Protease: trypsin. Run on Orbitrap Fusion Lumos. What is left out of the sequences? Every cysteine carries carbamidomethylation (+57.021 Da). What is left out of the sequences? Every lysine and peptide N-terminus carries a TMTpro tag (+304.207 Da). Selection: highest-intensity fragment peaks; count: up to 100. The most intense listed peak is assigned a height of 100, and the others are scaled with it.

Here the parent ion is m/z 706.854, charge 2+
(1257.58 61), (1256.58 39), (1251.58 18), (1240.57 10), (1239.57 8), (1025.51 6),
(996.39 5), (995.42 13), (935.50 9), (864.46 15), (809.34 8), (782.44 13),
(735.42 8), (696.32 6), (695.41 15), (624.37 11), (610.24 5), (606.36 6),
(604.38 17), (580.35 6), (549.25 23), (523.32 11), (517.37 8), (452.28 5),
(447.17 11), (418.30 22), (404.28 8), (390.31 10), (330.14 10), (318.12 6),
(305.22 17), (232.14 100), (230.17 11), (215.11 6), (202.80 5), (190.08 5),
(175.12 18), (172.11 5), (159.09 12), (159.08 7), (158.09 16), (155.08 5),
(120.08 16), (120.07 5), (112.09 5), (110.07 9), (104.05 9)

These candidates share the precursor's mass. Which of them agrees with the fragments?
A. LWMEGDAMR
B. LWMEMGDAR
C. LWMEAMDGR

C, peptide LWMEAMDGR. Compare the matched b and y ions: 8 for A, 8 for B and 10 for C.

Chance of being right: 99%
Ion assignments: Imm-M (104.05), Imm-R-NH3 (112.09), y1-NH3 (158.09), Imm-W (159.09), y1 (175.12), y2-NH3 (215.11), y2 (232.14), intact tag (305.22), y3-NH3 (330.14), a1 (390.31), b1 (418.30), WME internal (447.17), y5 (549.25), b2 (604.38), b3 (735.42), y7 (809.34), b4 (864.46), b5 (935.50), y8 (995.42)